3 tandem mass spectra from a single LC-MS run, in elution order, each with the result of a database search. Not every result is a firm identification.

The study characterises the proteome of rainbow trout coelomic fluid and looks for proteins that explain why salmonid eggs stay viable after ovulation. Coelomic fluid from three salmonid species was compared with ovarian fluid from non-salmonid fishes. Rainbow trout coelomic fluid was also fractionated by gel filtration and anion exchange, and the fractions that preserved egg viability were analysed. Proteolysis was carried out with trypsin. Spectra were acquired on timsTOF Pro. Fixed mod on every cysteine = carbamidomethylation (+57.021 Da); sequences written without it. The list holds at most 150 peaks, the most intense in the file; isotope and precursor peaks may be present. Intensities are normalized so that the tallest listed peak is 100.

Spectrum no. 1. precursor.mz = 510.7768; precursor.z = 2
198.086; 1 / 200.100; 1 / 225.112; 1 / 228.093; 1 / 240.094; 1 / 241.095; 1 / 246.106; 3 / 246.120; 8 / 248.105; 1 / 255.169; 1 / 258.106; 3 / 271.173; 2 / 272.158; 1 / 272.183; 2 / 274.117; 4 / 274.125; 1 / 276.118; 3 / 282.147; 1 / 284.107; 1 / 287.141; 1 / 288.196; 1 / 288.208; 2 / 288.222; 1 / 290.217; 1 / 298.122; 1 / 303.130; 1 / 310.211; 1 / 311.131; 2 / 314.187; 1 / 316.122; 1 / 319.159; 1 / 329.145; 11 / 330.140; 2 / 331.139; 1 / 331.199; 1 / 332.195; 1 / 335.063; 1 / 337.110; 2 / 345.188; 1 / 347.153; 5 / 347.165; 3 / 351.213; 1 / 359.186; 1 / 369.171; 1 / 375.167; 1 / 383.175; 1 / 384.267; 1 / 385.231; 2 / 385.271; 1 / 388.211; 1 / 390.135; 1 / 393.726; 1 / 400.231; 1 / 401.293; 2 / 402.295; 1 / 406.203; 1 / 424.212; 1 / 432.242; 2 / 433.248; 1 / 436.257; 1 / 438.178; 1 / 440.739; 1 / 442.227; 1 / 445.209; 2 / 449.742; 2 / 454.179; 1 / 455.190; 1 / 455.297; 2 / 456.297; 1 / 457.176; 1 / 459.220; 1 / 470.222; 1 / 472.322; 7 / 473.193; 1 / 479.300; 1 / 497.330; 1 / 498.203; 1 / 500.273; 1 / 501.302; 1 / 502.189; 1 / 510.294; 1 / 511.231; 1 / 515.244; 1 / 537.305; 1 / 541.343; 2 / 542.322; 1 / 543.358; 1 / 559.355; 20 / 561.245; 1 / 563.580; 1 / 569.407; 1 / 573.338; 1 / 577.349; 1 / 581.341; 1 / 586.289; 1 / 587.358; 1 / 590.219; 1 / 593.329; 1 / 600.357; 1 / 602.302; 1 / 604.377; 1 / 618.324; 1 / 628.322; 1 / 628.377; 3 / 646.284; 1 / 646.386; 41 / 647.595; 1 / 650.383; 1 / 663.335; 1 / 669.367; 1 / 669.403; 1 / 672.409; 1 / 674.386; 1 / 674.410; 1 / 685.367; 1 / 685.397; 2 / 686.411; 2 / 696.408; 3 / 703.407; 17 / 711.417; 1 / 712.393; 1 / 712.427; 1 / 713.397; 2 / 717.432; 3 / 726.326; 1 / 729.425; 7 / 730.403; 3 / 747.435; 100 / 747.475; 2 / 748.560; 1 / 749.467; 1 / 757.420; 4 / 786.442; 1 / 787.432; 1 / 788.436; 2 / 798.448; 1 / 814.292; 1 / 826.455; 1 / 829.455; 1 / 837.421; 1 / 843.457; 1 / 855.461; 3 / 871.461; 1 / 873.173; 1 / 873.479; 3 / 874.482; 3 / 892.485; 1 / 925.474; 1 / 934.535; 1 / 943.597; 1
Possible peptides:
#1 SWTSSAILR (99%)
Share of listed intensity explained: 56%
Annotated peaks: 246.106 internal SSA, 246.120 a2+, 258.106 internal TSS-H2O, 271.173 y2-NH3+, 272.158 internal SAI, 274.117 b2+, 276.118 internal TSS, 347.153 internal TSSA, 375.167 b3+, 455.297 y4-NH3+, 456.297 y4-NH3+ M+1, 472.322 y4+, 541.343 y5-H2O+, 542.322 y5-NH3+, 559.355 y5+, 628.377 y6-H2O+, 646.386 y6+, 729.425 y7-H2O+, 730.403 y7-NH3+, 747.435 y7+

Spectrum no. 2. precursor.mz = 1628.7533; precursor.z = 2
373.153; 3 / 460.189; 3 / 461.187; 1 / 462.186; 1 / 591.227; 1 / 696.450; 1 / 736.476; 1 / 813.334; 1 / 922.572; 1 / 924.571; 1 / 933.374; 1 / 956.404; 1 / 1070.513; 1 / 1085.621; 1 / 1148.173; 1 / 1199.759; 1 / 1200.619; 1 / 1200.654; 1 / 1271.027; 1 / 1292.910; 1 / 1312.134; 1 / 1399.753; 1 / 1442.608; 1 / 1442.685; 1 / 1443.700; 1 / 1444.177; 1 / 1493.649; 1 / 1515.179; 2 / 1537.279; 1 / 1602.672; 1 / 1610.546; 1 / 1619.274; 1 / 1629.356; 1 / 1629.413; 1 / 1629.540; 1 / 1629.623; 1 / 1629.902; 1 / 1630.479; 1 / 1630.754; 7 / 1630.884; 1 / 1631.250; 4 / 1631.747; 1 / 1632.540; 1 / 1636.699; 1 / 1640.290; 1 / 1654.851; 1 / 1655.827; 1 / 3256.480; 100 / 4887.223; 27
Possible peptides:
#1 NLKPAVISVYDYYQPSDAFETTYMSPCP (60%)
Annotated peaks: 373.153 y3+, 460.189 y4+, 591.227 y5+, 736.476 b7+, 922.572 b9+, 956.404 y8+, 1085.621 b10+, 1200.654 b11+, 1442.685 b25++, 1515.179 y26++, 1602.672 y14+, 1654.851 b14+, 3256.480 parent+

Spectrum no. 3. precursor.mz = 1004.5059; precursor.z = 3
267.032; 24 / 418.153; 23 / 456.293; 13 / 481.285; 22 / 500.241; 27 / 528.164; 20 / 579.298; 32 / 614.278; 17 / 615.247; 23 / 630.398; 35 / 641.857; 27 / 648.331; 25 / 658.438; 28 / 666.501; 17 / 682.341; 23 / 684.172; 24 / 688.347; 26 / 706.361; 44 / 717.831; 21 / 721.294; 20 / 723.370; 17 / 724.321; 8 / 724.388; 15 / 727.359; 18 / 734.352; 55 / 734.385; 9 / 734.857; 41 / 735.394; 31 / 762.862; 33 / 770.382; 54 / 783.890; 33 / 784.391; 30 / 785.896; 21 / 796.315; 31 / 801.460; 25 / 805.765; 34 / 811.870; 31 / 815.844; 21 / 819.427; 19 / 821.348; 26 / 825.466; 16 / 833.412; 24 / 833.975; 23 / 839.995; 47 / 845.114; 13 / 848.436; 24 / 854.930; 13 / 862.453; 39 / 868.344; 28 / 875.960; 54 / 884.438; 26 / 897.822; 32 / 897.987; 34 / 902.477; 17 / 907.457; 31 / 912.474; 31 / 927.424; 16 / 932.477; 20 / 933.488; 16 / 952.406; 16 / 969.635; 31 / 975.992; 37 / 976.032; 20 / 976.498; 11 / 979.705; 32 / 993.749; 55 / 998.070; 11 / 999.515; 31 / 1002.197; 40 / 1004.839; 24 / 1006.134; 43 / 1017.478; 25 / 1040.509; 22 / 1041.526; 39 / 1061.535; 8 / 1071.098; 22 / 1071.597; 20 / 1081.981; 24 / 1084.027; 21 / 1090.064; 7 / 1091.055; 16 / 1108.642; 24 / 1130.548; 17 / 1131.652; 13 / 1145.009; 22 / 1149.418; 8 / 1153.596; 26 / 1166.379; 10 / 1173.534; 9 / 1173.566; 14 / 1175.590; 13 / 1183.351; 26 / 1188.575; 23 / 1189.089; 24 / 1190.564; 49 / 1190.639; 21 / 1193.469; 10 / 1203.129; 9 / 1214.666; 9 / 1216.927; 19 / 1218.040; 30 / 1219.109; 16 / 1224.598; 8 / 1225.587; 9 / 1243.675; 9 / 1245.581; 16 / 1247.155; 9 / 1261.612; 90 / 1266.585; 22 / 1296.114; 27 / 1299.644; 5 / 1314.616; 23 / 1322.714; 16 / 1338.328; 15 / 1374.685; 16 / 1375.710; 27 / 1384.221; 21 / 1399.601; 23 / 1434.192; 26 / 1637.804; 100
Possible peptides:
#1 LPKPWSQSDADELVALAEEVNAAQSGSAK (90%)
Share of listed intensity explained: 26%
Annotated peaks: 648.331 y7+, 723.370 y15++, 734.352 b13++, 734.857 b13++ M+1, 783.890 b14++, 784.391 b14++ M+1, 819.427 b15++, 833.412 y9+, 875.960 b16++, 902.477 b17-H2O++, 907.457 b8-NH3+, 932.477 y10+, 933.488 y10+ M+1, 975.992 b18++, 976.498 b18++ M+1, 1040.509 b19++, 1061.535 y11+, 1090.064 b20++, 1173.534 y12-NH3+, 1173.566 b22-H2O++, 1190.564 y12+, 1225.587 b11+, 1261.612 y13+, 1374.685 y14+, 1637.804 b15+